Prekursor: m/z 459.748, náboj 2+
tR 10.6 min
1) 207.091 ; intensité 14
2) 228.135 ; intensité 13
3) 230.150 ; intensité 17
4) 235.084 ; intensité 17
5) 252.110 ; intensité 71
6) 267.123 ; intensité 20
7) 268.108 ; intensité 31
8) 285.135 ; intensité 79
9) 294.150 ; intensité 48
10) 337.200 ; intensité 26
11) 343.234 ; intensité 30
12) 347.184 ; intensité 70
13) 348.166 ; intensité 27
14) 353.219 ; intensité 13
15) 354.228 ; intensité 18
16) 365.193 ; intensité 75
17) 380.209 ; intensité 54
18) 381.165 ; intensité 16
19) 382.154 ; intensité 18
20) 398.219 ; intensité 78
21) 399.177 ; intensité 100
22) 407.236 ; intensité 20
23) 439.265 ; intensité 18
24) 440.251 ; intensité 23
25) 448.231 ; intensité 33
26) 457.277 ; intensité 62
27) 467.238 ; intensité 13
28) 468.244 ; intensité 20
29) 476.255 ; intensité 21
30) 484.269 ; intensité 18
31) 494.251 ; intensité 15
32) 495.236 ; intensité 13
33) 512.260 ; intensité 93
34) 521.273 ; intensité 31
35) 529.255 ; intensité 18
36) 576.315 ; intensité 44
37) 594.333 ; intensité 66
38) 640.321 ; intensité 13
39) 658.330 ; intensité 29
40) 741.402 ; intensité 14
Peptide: LFHNIM[Oxidation]K
Assignment confidence: confident, 99%
Modifications: oxidation on M6
Chemical formula: C42H67N11O10S
Calculated mass: 917.4793 Da
Explained intensity: 55%
Measured neutral mass: 917.481 Da
Residues the ladder does not order: L1-F2, M6-K7
Fragment assignments: 294.150 y2, 407.236 y3, 521.273 y4, 658.330 y5, 398.219 b3, 512.260 b4, 230.150 y2-CH4SO, 343.234 y3-CH4SO, 457.277 y4-CH4SO, 594.333 y5-CH4SO, 741.402 y6-CH4SO, 380.209 b3-H2O, 494.251 b4-H2O, 495.236 b4-NH3, 484.269 a4, 365.193 internal HNI, 399.177 internal FHN

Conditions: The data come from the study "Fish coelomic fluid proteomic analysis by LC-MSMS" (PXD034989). The peptides come from proteins digested with trypsin. Run on timsTOF Pro.